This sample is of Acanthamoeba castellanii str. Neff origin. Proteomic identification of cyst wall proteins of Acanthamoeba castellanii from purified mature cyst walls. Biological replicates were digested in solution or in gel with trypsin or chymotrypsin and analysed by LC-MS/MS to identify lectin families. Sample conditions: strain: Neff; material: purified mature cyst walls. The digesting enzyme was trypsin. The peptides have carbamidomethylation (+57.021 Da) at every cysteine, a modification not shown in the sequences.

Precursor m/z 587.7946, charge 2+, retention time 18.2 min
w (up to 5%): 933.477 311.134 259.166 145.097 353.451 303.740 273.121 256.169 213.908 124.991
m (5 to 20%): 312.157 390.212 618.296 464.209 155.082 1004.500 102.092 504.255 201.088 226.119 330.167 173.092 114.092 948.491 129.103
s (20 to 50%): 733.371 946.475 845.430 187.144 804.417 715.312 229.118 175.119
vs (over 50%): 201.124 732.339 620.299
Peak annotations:
175.119 y1 +R
390.212 y4 +GAS
504.255 y5 +N
618.296 y6 +N
732.339 y7 +N
845.430 y8 +L
946.475 y9 +T
229.118 b2 +DI
330.167 b3 +T
715.312 y7-NH3
312.157 b3-H2O
201.124 a2
Interpretation: DITLNNNGASR
Assignment confidence: 0.99
Modifications: none; Molecular formula: C46H79N17O19; Theoretical neutral mass: 1173.5738 Da; Precursor error: +0.7 ppm; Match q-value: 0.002; Taxon: Acanthamoeba castellanii; Specificity: one end was not made by the enzyme